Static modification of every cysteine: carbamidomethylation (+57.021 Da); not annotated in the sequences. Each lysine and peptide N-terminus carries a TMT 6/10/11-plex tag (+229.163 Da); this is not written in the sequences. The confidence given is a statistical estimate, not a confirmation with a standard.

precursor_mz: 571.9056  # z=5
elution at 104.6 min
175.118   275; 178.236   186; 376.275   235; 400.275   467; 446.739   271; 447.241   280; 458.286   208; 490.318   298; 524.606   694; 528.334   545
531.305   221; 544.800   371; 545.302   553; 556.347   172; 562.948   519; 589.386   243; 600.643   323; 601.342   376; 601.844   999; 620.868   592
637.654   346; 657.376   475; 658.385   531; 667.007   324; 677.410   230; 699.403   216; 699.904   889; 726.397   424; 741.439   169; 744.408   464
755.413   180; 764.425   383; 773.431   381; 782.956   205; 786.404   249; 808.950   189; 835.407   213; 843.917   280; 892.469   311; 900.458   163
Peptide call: GLQESLAQLN(+0.98)SHLDRQVEEFRR - good
Modifications: deamidation on N10 | Formula: C119[13C]4H200N37[15N]O40 | Calculated monoisotopic mass: 2854.4889 Da | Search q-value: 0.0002 | Protein match: Apolipoprotein A-IV (APOA4, M3W955) | Position in protein: 284-305 | Observed mass: 2854.492 Da
Peak identities: [(175.118, "y1"), (400.275, "b2"), (524.606, "y12+++"), (528.334, "b3"), (562.948, "y13+++"), (600.643, "y14+++"), (657.376, "b4"), (667.007, "y16+++"), (726.397, "b5-H2O"), (744.408, "b5"), (786.404, "y12++"), (835.407, "y13-NH3++"), (843.917, "y13++"), (900.458, "y14++")]

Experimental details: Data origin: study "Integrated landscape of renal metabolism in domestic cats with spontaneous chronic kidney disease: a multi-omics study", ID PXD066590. The analysed material came from Felis catus. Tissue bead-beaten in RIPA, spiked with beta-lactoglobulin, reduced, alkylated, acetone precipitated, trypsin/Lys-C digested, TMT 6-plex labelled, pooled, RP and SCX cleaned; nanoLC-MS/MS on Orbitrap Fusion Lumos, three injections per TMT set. Sample details: material: kidney medulla. Protease: trypsin. The data come from Orbitrap Fusion Lumos.